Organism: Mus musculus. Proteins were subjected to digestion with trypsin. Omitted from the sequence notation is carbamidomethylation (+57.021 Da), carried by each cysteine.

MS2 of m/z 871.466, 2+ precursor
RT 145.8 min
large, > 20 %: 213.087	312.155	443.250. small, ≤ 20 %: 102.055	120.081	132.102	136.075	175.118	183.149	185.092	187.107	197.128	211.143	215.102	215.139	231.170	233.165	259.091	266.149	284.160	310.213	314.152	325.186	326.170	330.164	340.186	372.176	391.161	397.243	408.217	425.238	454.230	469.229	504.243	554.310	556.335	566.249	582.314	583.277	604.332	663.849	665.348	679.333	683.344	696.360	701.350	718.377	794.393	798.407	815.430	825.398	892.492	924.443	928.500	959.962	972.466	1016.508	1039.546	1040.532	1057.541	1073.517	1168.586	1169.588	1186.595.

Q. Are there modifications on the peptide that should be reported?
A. No reportable modification.

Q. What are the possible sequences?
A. LTLFENPLEELPDVL
Certainty: firm, 99%

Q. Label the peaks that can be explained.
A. 102.055 [immonium E], 120.081 [immonium F], 132.102 [y1], 197.128 [b2-H2O], 215.139 [b2], 231.170 [y2], 310.213 [b3-H2O], 312.155 [int. PDV], 325.186 [int. NPL], 326.170 [int. LPD], 340.186 [int. PLE], 372.176 [int. LEE], 391.161 [int. FEN], 425.238 [y4-H2O], 443.250 [y4], 454.230 [int. ENPL], 469.229 [int. PLEE], 504.243 [int. LFEN], 556.335 [y5], 582.314 [int. PLEEL], 604.332 [b5], 701.350 [b6-NH3], 718.377 [b6], 798.407 [b7-NH3], 815.430 [b7], 1039.546 [b9-H2O], 1040.532 [b9-NH3], 1168.586 [b10-H2O], 1186.595 [b10]